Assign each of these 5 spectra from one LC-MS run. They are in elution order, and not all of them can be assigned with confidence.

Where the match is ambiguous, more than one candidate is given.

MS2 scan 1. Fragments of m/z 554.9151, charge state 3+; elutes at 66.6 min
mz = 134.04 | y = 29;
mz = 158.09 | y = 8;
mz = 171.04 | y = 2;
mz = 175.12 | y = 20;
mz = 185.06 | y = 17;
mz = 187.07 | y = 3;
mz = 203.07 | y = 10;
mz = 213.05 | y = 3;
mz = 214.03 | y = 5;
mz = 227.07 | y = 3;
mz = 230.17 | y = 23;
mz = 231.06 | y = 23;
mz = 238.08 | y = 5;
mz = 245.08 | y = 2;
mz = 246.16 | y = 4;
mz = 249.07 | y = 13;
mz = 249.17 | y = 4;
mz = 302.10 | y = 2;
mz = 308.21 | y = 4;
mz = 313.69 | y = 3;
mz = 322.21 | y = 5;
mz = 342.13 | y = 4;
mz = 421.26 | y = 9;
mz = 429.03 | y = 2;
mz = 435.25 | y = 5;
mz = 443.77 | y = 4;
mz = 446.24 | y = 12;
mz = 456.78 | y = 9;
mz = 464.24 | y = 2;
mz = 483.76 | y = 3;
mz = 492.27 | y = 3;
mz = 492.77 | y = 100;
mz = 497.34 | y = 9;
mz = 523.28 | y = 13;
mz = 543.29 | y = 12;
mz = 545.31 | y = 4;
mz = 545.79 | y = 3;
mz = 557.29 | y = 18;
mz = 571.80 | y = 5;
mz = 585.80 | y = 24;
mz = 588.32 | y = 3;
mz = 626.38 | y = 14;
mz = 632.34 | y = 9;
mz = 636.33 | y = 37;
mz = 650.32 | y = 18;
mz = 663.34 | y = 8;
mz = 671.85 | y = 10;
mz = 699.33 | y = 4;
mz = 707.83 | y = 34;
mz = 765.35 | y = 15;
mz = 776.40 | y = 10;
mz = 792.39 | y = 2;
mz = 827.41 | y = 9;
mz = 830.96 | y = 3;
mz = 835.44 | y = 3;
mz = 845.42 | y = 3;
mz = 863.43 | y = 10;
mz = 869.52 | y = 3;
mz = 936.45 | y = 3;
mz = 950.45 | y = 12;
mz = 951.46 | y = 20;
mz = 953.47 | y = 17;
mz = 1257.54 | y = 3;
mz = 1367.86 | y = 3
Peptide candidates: unassigned
Seems to contain ions of: [TMT6plex]-SEVSSGSAR/2 at m/z 554.79, with y1 175.12, y2 246.16, b2 446.24, b3 545.31, b4 632.34, y7 663.34, b6 776.40, y8 792.39, b7 863.43

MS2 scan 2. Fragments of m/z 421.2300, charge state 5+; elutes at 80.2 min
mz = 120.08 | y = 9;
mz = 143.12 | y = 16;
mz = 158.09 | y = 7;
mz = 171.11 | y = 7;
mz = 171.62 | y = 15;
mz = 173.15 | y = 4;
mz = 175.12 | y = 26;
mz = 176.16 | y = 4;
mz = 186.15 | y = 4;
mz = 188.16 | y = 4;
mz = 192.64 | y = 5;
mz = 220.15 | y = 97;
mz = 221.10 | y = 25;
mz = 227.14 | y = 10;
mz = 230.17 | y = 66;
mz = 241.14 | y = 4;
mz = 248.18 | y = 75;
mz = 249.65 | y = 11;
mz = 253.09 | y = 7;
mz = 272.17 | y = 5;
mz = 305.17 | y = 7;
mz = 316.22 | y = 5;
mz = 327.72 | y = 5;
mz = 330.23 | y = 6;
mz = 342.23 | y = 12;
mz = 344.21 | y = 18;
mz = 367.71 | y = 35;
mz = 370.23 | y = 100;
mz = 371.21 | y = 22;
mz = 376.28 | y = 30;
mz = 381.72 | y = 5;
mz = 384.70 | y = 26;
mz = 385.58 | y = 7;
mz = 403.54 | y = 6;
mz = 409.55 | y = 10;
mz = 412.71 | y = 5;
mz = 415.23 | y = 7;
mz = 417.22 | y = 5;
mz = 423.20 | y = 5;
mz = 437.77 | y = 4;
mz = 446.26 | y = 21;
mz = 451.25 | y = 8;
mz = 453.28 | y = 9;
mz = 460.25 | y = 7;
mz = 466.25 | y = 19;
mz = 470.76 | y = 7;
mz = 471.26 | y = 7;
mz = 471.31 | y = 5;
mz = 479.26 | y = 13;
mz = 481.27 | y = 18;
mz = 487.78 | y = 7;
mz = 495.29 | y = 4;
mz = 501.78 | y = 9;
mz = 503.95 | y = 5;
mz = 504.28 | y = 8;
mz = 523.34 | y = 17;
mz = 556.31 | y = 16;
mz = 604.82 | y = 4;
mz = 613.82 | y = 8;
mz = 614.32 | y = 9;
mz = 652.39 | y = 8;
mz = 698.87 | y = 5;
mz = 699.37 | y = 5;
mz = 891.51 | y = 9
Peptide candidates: unidentified

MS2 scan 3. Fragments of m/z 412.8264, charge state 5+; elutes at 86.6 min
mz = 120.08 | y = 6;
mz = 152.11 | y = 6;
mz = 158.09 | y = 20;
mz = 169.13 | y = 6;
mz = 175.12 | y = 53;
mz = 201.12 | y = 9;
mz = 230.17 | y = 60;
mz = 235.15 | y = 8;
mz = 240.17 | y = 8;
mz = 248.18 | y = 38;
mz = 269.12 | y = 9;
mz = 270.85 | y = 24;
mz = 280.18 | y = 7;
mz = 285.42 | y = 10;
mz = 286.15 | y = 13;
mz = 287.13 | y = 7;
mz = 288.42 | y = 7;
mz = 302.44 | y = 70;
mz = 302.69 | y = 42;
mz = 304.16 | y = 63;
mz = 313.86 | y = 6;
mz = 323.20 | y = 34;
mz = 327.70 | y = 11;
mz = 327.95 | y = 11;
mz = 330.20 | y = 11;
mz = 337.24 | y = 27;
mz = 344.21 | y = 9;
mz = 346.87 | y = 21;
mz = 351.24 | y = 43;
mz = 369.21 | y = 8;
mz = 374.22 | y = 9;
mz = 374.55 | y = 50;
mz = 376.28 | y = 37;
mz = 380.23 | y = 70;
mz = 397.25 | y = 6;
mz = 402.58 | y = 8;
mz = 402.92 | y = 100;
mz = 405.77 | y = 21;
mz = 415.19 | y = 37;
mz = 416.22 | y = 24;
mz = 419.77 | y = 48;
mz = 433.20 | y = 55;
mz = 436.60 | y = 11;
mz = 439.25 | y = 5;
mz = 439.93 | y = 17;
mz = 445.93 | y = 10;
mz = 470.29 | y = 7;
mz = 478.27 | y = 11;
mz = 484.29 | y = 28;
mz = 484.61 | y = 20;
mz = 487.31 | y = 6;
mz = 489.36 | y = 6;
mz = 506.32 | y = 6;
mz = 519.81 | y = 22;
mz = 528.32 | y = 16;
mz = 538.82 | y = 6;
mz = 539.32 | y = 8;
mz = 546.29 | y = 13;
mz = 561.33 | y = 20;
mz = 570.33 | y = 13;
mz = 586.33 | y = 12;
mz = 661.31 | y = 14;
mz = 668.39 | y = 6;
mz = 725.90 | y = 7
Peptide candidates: none found

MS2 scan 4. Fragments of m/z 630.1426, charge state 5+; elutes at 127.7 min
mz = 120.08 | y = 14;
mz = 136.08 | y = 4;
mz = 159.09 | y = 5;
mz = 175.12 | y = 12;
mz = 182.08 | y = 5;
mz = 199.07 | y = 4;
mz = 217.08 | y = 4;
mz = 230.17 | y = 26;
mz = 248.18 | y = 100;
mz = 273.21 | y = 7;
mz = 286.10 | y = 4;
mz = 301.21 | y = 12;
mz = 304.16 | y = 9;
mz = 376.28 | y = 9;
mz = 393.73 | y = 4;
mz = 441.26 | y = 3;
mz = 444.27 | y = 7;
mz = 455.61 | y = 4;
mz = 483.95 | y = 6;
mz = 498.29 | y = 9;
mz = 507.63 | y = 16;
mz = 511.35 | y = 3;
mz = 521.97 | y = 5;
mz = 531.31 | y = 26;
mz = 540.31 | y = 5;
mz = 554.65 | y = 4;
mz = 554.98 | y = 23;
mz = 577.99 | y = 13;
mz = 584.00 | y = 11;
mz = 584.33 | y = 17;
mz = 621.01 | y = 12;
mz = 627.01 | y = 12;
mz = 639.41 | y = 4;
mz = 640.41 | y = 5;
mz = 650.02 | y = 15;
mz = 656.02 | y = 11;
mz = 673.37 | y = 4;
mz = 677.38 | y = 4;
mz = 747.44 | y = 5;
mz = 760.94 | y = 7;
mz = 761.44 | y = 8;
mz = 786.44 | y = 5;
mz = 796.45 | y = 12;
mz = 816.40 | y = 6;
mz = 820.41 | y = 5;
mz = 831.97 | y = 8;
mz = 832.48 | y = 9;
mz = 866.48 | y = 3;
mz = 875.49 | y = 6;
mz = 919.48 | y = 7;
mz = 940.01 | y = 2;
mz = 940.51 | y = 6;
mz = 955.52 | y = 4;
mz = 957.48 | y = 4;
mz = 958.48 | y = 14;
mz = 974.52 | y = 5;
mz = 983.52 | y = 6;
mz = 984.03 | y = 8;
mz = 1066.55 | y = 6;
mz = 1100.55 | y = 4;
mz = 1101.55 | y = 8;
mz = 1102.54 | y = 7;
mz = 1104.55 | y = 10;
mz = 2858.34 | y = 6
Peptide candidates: no peptide assigned

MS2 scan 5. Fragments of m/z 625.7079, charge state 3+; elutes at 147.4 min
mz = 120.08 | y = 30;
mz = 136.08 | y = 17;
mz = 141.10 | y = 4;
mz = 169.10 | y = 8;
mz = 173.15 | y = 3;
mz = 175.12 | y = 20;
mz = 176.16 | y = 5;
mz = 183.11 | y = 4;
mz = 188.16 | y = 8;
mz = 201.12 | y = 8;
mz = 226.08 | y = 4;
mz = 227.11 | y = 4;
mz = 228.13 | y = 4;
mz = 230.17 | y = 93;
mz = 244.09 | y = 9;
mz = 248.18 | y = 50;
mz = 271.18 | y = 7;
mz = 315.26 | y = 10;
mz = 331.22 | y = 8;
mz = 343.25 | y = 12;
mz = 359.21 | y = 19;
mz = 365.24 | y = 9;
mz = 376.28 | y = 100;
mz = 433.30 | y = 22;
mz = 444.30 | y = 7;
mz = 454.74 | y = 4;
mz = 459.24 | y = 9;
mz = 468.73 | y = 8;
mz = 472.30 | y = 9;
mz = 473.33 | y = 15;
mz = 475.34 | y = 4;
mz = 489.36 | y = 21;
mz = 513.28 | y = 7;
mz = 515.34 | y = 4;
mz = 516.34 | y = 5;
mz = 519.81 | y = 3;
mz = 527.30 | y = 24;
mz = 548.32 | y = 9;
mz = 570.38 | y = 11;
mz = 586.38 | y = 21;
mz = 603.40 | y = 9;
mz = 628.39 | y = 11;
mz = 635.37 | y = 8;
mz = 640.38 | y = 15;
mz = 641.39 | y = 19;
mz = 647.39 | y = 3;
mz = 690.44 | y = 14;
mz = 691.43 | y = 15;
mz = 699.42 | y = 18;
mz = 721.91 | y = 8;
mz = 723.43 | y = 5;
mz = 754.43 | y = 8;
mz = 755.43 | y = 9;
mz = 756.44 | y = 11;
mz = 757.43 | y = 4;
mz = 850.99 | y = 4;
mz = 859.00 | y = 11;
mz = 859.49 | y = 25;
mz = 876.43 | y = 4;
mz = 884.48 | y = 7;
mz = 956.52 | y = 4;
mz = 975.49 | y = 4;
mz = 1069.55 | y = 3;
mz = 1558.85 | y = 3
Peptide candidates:
1) [TMT6plex]-LEVGAPYLRVDGK[TMT6plex] | 95%
Modified residues: a TMT 6/10/11-plex tag on the N-terminus and a TMT 6/10/11-plex tag on K13
Elemental formula: C80[13C]8H145N19[15N]2O23
Matched intensity: 38%
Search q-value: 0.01
Protein's organism: Homo sapiens
Annotated peaks:
| m/z | ion |
|---|---|
| 136.08 | imm. Y |
| 228.13 | internal VGA |
| 230.17 | intact tag |
| 315.26 | a1 |
| 343.25 | b1 |
| 376.28 | y1 |
| 433.30 | y2 |
| 444.30 | a2 |
| 472.30 | b2 |
| 548.32 | y3 |
| 628.39 | b4 |
| 647.39 | y4 |
| 699.42 | b5 |
| 721.91 | b11(2+) |

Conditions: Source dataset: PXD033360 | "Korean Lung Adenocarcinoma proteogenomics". This sample is of Homo sapiens origin. The sample was digested using trypsin. Setup: Q Exactive, HCD.